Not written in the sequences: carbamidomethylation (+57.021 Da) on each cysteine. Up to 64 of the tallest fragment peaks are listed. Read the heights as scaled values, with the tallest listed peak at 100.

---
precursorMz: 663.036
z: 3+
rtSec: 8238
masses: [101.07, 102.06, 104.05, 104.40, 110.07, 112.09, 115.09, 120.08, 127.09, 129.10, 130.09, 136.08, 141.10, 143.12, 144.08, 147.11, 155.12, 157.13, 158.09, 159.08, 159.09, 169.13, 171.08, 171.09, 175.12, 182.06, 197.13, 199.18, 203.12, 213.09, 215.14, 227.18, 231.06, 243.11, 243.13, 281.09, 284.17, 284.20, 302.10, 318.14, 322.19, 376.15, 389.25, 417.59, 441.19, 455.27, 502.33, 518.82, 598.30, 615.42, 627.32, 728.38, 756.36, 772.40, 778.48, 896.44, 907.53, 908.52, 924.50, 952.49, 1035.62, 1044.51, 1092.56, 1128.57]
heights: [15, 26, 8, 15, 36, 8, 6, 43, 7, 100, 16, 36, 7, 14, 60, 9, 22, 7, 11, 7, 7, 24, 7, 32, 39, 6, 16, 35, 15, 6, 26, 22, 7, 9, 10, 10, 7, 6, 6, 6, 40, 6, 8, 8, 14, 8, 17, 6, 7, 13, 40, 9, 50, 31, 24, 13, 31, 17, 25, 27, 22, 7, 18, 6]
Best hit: RAVQGDEPVKEYLLLTR (99%)
Chemical formula: C88H147N25O27 | Matched intensity: 32% | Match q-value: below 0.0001 | Protein match: Septum site-determining protein MinD (minD, A0ABR4RAY7) | Protein positions: 183-199
Fragment matches: 101.07 (Imm-Q); 102.06 (Imm-E); 112.09 (Imm-R-NH3); 136.08 (Imm-Y); 158.09 (y1-NH3); 175.12 (y1); 302.10 (int. GDE); 389.25 (y3); 455.27 (b4); 502.33 (y4); 615.42 (y5); 627.32 (b6); 756.36 (b7); 778.48 (y6); 907.53 (y7); 952.49 (b9); 1035.62 (y8)

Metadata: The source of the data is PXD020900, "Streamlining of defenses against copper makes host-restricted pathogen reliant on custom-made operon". The sample was prepared from Bordetella bronchiseptica. French press lysis; ultracentrifugation into soluble and insoluble fractions; short SDS-PAGE stacking, one gel slice per sample, in-gel trypsin digestion; nanoLC C18 500 mm, 170 min gradient; Q Exactive HCD top-15 DDA. Experimental condition: material: cells; medium: Stainer-Scholte medium. Protease: trypsin. The data come from Q Exactive.